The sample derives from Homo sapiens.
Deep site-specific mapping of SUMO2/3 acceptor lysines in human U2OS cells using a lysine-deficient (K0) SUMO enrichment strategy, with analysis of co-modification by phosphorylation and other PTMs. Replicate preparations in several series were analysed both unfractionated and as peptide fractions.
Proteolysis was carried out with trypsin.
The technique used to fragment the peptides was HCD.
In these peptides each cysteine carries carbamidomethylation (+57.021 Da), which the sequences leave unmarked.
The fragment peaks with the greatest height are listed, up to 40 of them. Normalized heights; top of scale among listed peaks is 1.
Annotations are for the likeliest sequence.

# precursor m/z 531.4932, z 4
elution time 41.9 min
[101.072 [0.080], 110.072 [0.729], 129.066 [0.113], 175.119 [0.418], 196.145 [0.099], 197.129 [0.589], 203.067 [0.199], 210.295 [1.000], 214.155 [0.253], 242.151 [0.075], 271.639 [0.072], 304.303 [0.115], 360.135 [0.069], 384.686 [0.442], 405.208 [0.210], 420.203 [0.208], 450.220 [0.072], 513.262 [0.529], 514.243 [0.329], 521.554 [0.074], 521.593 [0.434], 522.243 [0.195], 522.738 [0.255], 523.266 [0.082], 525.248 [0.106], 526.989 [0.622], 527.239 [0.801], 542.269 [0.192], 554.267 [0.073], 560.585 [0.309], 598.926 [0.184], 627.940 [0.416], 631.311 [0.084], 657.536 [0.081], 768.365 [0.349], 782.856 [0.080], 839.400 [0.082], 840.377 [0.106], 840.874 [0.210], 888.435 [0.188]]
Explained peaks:
- 175.12: y1 +R
- 405.21: y3 +TE
- 542.27: y4 +H
- 271.64: y4(2+)
- 768.37: y6 +PE
- 384.69: y6(2+)
- 839.40: y7 +A
- 420.20: y7(2+)
- 631.31: y10(2+) +HWV
- 450.22: y11(3+) +S
- 782.86: y13(2+) +SE
- 522.24: y13(3+)
- 840.38: y14(2+) +D
- 560.59: y14(3+)
- 598.93: y15(3+) +D
- 627.94: y16(3+) +S
- 242.15: b2 +QI
- 525.25: y4-NH3
- 554.27: y9-NH3(2+)
- 101.07: a1
- 214.16: a2
- 526.99: precursor-H2O(4+)
- 527.24: precursor-NH3(4+)
- 203.07: internal SD
- 110.07: imm(H)
- 840.87: y14(2+) iso1
Potential peptides:
#1 QISDDSESHWVAPEHTER - near certain, 99%
Mods: none
Formula: C89H131N27O34
Calculated monoisotopic mass: 2121.9352 Da
Bonds covered: 11 of 17
Protein match: Zinc finger protein with KRAB and SCAN domains 5 (ZKSCAN5, Q9Y2L8)
Protein positions: 271-288
Taxon: Homo sapiens
Precursor neutral mass: 2121.944 Da